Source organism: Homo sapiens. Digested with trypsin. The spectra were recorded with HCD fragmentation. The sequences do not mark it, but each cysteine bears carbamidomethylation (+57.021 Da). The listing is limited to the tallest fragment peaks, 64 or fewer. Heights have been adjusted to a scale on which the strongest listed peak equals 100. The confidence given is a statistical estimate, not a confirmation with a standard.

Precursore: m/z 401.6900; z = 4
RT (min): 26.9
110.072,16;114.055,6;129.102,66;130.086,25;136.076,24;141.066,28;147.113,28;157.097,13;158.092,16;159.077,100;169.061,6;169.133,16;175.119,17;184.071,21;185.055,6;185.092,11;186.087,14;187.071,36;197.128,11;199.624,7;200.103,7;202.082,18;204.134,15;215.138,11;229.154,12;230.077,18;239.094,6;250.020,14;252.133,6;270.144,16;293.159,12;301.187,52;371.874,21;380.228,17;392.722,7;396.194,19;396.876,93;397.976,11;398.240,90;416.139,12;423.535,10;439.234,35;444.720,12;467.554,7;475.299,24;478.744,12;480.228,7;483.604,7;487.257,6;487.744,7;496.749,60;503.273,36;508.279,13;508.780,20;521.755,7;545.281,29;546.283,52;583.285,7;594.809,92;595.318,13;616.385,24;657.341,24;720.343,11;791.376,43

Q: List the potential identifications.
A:
* DANDPVDDRHAPPGK [0.90]

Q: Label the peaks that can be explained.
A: 147.113 = y1 | 204.134 = y2 | 301.187 = y3 | 398.240 = y4 | 199.624 = y4++ | 439.234 = y8++ | 293.159 = y8+++ | 496.749 = y9++ | 546.283 = y10++ | 594.809 = y11++ | 396.876 = y11+++ | 187.071 = b2 | 416.139 = b4 | 129.102 = y1-H2O | 130.086 = y1-NH3 | 380.228 = y4-H2O | 487.744 = y9-H2O++ | 169.061 = b2-H2O | 159.077 = a2 | 158.092 = int(AN-CO) | 169.133 = int(PV-CO) | 186.087 = int(AN) | 197.128 = int(PV) | 202.082 = int(ND-CO) | 230.077 = int(ND) | 252.133 = int(PPG) | 480.228 = int(DRHA) | 583.285 = int(PVDDR) | 720.343 = int(PVDDRH) | 110.072 = immonium H